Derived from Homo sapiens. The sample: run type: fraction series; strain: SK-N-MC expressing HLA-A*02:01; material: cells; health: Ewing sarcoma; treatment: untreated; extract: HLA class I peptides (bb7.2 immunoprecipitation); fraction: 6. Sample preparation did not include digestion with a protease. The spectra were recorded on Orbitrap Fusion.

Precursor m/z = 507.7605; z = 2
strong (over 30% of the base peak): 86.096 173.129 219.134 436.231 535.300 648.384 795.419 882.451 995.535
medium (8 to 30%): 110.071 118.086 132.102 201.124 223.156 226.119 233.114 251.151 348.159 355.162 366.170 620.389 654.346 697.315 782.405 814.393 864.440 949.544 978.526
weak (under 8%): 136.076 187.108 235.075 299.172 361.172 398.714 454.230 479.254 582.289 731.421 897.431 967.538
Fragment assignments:
86.096,Imm-L/I
118.086,y1
226.119,b2
233.114,y2
355.162,b3
361.172,y3
454.230,b4
654.346,b6
782.405,b7
897.431,b8
Top hit: PQEVSLQDV (prob. 75%); alternatively SLPQEVQDV (prob. 15%)
More than one sequence is compatible with the scan.
Precursor neutral mass: 1013.506 Da
Apparently also in the isolation window: HIGQVIM(ox)SI/2 at m/z 507.28, with y1 132.102, y2 219.134, b2 251.151, y3 366.170, b4 436.231, y4 479.254, b5 535.300, b6 648.384, b7 795.419, b8 882.451